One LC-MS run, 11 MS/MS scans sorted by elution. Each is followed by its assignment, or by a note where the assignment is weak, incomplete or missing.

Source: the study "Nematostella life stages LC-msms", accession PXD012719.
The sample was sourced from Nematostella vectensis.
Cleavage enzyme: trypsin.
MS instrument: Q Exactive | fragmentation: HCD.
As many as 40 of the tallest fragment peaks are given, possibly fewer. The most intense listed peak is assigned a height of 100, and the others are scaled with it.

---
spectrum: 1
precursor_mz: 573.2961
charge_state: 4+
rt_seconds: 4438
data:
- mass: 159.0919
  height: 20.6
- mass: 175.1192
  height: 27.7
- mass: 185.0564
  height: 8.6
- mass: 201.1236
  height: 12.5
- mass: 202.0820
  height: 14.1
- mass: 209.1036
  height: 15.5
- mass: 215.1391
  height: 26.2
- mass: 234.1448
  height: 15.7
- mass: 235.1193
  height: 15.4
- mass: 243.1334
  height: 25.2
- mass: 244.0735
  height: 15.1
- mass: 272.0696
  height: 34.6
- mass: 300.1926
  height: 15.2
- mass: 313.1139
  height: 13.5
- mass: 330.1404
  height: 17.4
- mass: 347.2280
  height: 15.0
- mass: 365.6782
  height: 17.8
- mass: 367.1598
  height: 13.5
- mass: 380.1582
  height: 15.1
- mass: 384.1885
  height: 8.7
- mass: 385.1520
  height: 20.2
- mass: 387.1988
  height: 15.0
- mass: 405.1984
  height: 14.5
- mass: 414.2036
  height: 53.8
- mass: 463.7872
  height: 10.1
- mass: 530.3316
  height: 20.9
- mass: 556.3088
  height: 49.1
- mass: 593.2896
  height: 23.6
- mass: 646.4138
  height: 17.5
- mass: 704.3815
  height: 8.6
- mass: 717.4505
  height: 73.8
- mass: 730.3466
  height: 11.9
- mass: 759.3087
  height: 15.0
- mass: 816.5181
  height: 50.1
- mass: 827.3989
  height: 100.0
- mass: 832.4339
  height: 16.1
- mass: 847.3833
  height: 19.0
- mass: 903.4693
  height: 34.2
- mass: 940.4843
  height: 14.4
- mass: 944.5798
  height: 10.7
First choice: EC[Carbamidomethyl]LLAHQAQSLVIPHSTTER 90%
Peaks accounted for:
175.1192: y1
593.2896: y5
730.3466: y6
365.6782: y6++
827.3989: y7
414.2036: y7++
940.4843: y8
387.1988: y3-H2O
405.1984: y7-H2O++
272.0696: b2-H2O
385.1520: b3-H2O
300.1926: int SLV

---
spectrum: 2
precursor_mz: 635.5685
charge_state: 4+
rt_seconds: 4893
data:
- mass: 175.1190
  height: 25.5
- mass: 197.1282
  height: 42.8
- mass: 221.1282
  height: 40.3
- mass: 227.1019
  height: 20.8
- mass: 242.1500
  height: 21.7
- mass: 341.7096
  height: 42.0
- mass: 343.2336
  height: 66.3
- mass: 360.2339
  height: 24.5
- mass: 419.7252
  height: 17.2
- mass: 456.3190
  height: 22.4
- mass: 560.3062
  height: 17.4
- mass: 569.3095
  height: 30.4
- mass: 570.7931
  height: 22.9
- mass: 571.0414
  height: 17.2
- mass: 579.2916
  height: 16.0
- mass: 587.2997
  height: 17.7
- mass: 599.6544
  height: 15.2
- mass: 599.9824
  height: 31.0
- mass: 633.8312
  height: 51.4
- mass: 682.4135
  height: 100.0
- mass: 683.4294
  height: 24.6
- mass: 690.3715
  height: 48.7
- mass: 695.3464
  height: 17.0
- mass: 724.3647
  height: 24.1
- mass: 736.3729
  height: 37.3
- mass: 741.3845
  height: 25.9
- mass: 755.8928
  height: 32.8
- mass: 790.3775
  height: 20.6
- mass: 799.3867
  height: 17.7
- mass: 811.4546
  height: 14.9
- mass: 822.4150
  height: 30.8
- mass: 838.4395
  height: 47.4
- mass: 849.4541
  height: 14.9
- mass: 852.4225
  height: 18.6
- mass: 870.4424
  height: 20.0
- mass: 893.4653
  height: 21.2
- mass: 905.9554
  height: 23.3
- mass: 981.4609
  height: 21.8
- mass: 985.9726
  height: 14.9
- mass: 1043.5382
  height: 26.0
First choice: YGMNPHQKPAQLMTMEPELPVK 90%
Peaks accounted for:
343.2336: y3
456.3190: y4
682.4135: y6
341.7096: y6++
811.4546: y7
1043.5382: y9
799.3867: b14++
790.3775: b14-H2O++

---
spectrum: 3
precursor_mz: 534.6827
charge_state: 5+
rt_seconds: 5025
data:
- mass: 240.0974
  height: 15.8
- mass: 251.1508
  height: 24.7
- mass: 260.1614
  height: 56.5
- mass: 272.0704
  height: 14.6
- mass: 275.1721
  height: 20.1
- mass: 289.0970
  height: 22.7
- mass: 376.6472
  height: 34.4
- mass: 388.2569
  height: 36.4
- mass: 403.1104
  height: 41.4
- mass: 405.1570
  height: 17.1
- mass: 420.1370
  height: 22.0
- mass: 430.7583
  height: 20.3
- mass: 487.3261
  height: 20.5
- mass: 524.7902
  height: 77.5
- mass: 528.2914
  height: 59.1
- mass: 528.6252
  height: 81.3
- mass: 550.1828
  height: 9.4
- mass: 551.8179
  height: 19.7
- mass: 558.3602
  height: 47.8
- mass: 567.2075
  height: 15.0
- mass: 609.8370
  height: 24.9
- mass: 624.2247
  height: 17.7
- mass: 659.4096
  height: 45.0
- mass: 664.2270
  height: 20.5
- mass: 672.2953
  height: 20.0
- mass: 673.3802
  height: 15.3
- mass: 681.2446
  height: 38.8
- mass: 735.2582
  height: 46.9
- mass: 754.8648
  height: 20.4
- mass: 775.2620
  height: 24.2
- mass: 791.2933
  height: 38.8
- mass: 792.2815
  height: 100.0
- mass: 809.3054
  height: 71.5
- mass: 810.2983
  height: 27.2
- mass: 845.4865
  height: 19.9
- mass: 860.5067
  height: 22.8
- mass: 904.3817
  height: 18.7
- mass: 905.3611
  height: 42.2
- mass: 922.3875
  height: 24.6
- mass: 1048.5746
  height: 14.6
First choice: ADKENNILHVTDTGIGMTKEELIK 60% / something else 40%
Peaks accounted for:
860.5067: y7
430.7583: y7++
1048.5746: y9
524.7902: y9++
609.8370: y11++
672.2953: b6
754.8648: b14++

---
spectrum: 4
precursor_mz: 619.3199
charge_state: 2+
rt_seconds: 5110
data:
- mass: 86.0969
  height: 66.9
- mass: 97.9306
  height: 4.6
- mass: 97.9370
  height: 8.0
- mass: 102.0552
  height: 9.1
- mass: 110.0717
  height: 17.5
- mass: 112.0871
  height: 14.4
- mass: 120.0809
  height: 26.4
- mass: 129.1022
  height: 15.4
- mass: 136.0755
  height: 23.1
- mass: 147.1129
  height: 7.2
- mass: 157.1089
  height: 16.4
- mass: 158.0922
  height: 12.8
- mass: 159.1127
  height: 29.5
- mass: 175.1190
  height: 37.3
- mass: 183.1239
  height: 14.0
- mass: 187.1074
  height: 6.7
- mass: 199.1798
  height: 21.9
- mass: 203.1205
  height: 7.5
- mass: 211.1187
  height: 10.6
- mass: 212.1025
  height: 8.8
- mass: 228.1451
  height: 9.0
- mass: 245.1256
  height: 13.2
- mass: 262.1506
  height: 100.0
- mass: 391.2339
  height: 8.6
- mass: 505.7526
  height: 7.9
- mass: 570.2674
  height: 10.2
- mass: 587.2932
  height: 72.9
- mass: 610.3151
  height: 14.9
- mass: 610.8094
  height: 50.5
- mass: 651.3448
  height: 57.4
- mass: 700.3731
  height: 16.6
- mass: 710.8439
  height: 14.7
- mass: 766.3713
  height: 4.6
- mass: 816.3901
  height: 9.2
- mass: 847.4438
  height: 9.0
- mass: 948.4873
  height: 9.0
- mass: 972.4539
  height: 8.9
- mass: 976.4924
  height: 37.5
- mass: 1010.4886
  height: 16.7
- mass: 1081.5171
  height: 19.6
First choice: RAPFDLFESR 99%
Peaks accounted for:
175.1190: y1
262.1506: y2
651.3448: y5
766.3713: y6
1010.4886: y8
505.7526: y8++
228.1451: b2
587.2932: b5
700.3731: b6
847.4438: b7
976.4924: b8
157.1089: y1-H2O
158.0922: y1-NH3
245.1256: y2-NH3
211.1187: b2-NH3
570.2674: b5-NH3
948.4873: a8
610.3151: prec-H2O++
610.8094: prec-NH3++
86.0969: Imm-L/I
102.0552: Imm-E
112.0871: Imm-R-NH3
120.0809: Imm-F

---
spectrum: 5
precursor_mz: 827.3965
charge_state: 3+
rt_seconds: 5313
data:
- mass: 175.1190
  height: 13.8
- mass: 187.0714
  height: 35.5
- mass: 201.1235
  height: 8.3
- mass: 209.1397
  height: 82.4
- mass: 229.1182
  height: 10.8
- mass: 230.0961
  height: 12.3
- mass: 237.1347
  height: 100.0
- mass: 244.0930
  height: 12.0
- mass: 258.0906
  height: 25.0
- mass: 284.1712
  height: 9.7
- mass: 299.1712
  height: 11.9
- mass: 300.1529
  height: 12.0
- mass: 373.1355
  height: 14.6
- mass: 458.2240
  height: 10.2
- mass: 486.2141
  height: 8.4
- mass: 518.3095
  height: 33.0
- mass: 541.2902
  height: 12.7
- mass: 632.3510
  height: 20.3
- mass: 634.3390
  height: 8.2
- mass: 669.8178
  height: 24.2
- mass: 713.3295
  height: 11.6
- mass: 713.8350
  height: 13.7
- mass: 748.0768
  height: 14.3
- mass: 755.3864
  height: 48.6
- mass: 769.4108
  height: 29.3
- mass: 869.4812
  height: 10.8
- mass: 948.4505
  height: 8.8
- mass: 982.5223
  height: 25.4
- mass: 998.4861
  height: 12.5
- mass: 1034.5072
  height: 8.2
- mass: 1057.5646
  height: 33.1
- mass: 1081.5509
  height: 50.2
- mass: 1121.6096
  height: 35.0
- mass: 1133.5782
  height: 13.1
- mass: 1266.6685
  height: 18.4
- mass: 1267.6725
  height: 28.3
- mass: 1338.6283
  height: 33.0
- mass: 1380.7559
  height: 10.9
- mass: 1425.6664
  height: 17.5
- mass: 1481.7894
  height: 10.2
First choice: GEGEIVELDISPC[Carbamidomethyl]PTQPC[Carbamidomethyl]TLHK 90%
Peaks accounted for:
284.1712: y2
755.3864: y6
1081.5509: y9
1338.6283: y11
669.8178: y11++
1425.6664: y12
713.3295: y12++
948.4505: y16++
187.0714: b2
244.0930: b3
373.1355: b4
486.2141: b5
458.2240: a5
300.1529: int GEI
713.8350: y12++ iso1

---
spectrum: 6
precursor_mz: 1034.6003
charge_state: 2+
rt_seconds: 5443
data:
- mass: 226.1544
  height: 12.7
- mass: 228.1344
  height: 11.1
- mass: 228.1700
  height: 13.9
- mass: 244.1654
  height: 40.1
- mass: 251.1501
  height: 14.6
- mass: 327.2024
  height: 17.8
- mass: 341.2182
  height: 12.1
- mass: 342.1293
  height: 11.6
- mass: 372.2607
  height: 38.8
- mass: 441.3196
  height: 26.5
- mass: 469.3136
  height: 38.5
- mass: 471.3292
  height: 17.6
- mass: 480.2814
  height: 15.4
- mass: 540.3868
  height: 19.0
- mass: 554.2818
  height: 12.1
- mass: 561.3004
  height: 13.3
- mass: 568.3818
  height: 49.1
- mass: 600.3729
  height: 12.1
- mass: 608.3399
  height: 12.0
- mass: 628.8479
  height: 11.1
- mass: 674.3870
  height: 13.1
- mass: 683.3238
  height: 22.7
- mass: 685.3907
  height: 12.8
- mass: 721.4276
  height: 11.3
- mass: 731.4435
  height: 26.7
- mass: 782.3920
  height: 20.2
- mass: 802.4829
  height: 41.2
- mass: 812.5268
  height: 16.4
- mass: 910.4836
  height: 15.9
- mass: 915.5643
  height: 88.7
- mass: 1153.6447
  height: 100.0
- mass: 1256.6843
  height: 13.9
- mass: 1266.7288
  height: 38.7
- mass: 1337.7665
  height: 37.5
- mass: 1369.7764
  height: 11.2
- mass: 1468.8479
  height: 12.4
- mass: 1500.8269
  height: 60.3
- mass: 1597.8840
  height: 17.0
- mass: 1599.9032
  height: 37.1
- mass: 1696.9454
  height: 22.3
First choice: KIGAVVYALPEDLVEVKPK 90%
Peaks accounted for:
244.1654: y2
372.2607: y3
471.3292: y4
600.3729: y5
812.5268: y7
1153.6447: y10
1266.7288: y11
1337.7665: y12
1500.8269: y13
1599.9032: y14
469.3136: b5
568.3818: b6
731.4435: b7
802.4829: b8
915.5643: b9
1256.6843: b12
628.8479: b12++
1369.7764: b13
685.3907: b13++
1468.8479: b14
1597.8840: b15
1696.9454: b16
226.1544: y2-H2O
441.3196: a5
540.3868: a6
228.1344: int GAV
228.1700: int VK
327.2024: int GAVV
341.2182: int IGAV
342.1293: int PED
554.2818: int PEDLV
683.3238: int PEDLVE

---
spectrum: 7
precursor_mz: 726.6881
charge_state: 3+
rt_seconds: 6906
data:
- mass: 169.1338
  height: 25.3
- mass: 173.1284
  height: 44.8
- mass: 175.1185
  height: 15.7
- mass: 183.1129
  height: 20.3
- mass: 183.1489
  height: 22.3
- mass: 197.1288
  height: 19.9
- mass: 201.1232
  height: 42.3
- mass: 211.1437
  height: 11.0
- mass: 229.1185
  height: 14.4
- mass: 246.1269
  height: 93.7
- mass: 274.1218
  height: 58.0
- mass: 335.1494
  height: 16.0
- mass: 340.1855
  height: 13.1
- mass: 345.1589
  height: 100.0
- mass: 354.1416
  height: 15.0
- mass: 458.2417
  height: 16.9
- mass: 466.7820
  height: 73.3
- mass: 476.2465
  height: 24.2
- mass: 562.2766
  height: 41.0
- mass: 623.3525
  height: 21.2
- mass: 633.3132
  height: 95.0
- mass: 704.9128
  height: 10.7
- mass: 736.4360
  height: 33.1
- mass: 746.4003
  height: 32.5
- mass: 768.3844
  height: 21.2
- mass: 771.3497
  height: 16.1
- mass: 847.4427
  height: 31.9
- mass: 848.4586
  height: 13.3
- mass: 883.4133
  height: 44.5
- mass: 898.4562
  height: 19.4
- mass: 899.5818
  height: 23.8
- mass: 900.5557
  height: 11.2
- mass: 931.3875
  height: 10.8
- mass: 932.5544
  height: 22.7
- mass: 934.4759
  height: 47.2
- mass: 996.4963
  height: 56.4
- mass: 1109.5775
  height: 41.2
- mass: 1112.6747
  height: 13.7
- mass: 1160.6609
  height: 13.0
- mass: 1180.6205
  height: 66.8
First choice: SLPIENTTDC[Carbamidomethyl]LSTLANLC[Carbamidomethyl]R 90%
Peaks accounted for:
175.1185: y1
335.1494: y2
562.2766: y4
633.3132: y5
746.4003: y6
847.4427: y7
934.4759: y8
201.1232: b2
183.1129: b2-H2O
173.1284: a2
340.1855: int PIE

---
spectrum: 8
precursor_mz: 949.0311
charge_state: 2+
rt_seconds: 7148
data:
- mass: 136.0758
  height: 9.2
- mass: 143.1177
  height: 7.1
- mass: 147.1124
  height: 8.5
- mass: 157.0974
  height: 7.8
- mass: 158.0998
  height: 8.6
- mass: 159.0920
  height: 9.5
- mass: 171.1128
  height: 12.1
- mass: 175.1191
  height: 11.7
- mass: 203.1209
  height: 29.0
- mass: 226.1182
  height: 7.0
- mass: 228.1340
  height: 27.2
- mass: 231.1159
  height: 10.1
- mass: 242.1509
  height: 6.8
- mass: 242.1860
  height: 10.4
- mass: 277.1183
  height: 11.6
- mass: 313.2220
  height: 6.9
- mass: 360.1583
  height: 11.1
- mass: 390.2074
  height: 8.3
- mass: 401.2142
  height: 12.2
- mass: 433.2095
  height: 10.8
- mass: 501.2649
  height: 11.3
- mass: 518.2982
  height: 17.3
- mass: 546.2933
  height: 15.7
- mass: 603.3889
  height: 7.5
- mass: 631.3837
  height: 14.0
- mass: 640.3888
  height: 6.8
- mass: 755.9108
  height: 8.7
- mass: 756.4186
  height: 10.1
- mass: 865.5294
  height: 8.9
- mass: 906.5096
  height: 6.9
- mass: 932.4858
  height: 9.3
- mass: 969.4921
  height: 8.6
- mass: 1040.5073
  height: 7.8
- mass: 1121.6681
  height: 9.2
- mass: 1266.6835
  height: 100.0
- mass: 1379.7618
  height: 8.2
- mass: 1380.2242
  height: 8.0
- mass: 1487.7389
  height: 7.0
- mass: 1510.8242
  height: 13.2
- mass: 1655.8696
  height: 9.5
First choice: LKFEIPYFTVSGIQVR 90%
Peaks accounted for:
175.1191: y1
1266.6835: y11
1379.7618: y12
1655.8696: y14
242.1860: b2
518.2982: b4
631.3837: b5
501.2649: b4-NH3
603.3889: a5
136.0758: Imm-Y

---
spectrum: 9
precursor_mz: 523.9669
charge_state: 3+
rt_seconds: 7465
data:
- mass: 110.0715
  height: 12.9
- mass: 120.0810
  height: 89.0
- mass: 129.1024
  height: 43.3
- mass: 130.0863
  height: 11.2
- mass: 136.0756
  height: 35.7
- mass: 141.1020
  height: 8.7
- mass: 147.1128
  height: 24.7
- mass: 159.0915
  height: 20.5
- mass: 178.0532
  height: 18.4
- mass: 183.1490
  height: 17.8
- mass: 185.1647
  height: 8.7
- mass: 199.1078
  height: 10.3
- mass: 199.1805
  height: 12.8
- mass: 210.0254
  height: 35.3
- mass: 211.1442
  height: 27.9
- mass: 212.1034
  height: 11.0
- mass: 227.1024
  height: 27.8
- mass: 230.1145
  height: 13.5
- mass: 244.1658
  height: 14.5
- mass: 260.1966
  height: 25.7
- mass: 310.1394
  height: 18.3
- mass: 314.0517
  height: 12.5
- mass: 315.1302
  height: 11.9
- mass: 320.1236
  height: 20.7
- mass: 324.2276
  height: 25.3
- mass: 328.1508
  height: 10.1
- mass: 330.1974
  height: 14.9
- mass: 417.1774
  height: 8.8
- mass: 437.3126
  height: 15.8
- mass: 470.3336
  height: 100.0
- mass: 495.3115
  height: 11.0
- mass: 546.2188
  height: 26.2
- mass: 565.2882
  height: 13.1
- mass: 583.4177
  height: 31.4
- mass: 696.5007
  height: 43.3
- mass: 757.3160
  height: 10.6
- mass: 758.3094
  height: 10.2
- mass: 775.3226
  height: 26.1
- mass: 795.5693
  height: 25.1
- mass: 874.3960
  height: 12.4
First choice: FGDPETQVLLPLLK 99%
Peaks accounted for:
147.1128: y1
260.1966: y2
470.3336: y4
583.4177: y5
696.5007: y6
795.5693: y7
320.1236: b3
417.1774: b4
546.2188: b5
775.3226: b7
874.3960: b8
129.1024: y1-H2O
130.0863: y1-NH3
757.3160: b7-H2O
183.1490: int LP-CO
199.1078: int PE-CO
211.1442: int LP
212.1034: int TQ-H2O
227.1024: int PE
230.1145: int TQ
310.1394: int PET-H2O
324.2276: int LLP
328.1508: int PET
437.3126: int LLPL
120.0810: Imm-F

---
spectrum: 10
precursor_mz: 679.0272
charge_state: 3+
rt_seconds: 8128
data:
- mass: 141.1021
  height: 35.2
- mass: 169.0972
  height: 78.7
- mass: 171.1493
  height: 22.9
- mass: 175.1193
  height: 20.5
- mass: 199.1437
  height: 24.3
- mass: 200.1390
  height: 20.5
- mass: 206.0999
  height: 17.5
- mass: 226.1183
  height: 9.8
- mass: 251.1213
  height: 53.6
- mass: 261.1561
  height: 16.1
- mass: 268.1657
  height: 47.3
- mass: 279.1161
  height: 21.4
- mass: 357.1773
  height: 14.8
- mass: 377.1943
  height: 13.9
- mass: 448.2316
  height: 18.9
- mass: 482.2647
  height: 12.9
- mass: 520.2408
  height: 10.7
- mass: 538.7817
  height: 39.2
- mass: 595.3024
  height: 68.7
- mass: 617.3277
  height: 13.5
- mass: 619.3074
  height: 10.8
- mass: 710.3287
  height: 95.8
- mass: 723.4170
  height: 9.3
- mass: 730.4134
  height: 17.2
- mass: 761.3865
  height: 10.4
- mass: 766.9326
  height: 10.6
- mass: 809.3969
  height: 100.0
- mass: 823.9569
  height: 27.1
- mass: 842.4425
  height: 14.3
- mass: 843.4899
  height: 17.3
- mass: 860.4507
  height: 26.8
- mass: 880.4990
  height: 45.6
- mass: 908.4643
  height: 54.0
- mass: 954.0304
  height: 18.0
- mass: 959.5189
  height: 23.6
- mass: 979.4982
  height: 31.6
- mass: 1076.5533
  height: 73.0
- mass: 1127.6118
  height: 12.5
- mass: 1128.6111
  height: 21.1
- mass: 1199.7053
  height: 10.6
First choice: VVLQDFTGVPAVVDFAAMR 99%
Peaks accounted for:
175.1193: y1
377.1943: y3
448.2316: y4
595.3024: y5
710.3287: y6
809.3969: y7
908.4643: y8
979.4982: y9
1076.5533: y10
538.7817: y10++
199.1437: b2
860.4507: b8
959.5189: b9
1127.6118: b11
842.4425: b8-H2O
171.1493: a2
141.1021: int PA-CO
169.0972: int PA
268.1657: int VPA
357.1773: int LQD

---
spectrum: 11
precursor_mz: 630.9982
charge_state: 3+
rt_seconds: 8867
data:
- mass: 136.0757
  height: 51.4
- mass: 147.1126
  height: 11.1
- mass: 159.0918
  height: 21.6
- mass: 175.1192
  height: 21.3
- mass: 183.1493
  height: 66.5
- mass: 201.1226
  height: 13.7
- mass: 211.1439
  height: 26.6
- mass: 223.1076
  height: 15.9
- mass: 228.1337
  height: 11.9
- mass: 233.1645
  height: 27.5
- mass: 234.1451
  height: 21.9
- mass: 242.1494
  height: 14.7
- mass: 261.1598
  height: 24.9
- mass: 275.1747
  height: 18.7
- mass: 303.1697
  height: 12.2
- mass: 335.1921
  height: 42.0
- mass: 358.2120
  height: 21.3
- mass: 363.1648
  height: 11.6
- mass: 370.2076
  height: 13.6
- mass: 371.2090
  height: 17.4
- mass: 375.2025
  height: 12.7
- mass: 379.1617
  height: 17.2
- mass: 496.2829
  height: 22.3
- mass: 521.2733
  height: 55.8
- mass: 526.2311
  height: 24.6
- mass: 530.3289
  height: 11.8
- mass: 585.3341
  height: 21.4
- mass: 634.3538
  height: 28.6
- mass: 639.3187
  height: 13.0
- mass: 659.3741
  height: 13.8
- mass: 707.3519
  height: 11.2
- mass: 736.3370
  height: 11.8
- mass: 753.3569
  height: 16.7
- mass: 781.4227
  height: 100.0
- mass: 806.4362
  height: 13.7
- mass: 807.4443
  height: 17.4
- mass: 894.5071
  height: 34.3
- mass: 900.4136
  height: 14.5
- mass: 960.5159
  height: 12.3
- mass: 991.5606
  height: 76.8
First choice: YSQFINFPIFLWTSK 99%
Peaks accounted for:
147.1126: y1
234.1451: y2
335.1921: y3
521.2733: y4
634.3538: y5
781.4227: y6
894.5071: y7
991.5606: y8
496.2829: y8++
379.1617: b3
526.2311: b4
639.3187: b5
753.3569: b6
900.4136: b7
159.0918: y3-H2O++
736.3370: b6-NH3
223.1076: a2
183.1493: int PI-CO
211.1439: int PI
228.1337: int IN
233.1645: int FI-CO
261.1598: int FI
358.2120: int FPI
363.1648: int SQF
375.2025: int FIN
136.0757: Imm-Y